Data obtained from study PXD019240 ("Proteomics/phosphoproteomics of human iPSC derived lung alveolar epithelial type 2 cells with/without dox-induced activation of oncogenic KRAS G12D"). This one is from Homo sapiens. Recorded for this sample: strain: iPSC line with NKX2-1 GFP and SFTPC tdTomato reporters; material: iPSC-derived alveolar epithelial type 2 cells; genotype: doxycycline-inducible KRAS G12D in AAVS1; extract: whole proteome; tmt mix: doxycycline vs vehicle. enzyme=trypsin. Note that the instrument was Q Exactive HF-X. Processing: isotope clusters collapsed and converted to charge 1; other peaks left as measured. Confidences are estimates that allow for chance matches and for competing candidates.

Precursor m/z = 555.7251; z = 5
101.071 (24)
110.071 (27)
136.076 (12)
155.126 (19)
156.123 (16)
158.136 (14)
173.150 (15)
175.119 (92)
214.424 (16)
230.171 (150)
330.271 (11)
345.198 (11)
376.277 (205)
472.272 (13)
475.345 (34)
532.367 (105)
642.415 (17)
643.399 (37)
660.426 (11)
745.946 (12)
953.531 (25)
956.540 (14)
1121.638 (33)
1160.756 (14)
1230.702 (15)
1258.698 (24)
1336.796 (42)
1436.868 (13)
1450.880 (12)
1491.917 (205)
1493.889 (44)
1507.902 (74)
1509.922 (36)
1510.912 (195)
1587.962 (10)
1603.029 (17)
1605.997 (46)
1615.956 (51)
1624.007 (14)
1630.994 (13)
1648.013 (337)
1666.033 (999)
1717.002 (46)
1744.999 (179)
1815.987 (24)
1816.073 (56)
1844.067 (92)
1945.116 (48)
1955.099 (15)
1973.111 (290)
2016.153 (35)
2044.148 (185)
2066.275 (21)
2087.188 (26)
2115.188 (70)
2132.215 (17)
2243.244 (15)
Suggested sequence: (+229.16)-NQYEK(+229.16)HK(+229.16)EVEAAQGVK(+229.16) (confident)
Modified residues: a TMT 6/10/11-plex tag on the N-terminus, a TMT 6/10/11-plex tag on K5, a TMT 6/10/11-plex tag on K7 and a TMT 6/10/11-plex tag on K16 | Elemental formula: C112[13C]16H208N28[15N]4O35 | Theoretical neutral mass: 2773.5898 Da | Share of listed intensity explained: 44% | Organism: Homo sapiens | Order taken from the database: N1-Q2, Y3-K5
Fragment assignments: 1973.111 b10; 376.277 y1; 2044.148 b11; 1744.999 b8; 230.171 intact tag; 532.367 y3; 1844.067 b9; 2115.188 b12; 1816.073 a9; 1615.956 b7; 1945.116 a10; 1717.002 a8; 643.399 y4-NH3; 2016.153 a11; 475.345 y2; 1121.638 b5; 110.071 imm H; 2087.188 a12; 101.071 imm Q; 1258.698 b6; 642.415 y4-H2O; 2243.244 b13; 1230.702 a6; 1955.099 b10-H2O; 472.272 b2; 136.076 imm Y; 660.426 y4; 1587.962 a7